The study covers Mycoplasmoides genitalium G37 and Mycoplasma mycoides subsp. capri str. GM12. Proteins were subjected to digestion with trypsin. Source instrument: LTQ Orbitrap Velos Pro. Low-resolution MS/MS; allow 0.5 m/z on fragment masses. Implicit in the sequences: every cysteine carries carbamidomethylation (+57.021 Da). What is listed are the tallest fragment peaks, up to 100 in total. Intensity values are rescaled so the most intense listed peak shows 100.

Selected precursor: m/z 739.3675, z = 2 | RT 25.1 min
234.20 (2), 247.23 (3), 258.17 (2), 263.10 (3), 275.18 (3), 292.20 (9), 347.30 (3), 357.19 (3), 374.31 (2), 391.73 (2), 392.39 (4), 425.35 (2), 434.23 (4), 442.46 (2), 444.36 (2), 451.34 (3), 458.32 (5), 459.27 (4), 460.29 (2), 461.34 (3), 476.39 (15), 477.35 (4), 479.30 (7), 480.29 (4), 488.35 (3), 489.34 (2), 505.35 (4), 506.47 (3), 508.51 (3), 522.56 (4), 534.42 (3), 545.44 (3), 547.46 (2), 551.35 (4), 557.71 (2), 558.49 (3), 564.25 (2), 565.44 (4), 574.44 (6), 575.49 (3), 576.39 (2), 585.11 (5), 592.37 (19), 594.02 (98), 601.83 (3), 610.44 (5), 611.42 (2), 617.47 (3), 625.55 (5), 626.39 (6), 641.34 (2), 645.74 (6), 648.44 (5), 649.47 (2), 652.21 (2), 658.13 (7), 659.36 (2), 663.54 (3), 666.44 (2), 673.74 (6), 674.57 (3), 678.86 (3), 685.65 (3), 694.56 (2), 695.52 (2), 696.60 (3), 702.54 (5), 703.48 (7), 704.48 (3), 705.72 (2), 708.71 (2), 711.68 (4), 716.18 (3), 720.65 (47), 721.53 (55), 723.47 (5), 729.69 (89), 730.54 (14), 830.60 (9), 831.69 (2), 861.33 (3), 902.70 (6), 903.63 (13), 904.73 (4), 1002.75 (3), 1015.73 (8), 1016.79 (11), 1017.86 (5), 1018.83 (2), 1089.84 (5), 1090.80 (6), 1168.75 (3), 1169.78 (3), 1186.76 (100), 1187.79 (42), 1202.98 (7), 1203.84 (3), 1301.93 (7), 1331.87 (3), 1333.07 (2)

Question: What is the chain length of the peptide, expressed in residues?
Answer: Number of residues: 13.

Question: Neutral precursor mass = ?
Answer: M = (m/z − 1.00728) × 2 = 1476.720 Da.

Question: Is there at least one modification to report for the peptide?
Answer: No reportable modification.

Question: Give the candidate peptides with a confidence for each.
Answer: YKPSGDQNQAIEK, 98%

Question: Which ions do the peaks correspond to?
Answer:
702.54 → y6
830.60 → y7 +Q
1002.75 → y9 +GD
1186.76 → y11 +PS
594.02 → y11^2+
292.20 → b2 +YK
476.39 → b4 +PS
648.44 → b6 +GD
1331.87 → b12
1168.75 → y11-H2O
275.18 → b2-NH3
458.32 → b4-H2O
505.35 → a5
477.35 → b4 isotope
649.47 → b6 isotope
831.69 → y7 isotope
1187.79 → y11 isotope
1333.07 → b12 isotope

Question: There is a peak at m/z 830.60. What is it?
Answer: The ion y7 gives the peak at m/z 830.60; it corresponds to the last 7 residues (QNQAIEK), charge 1+.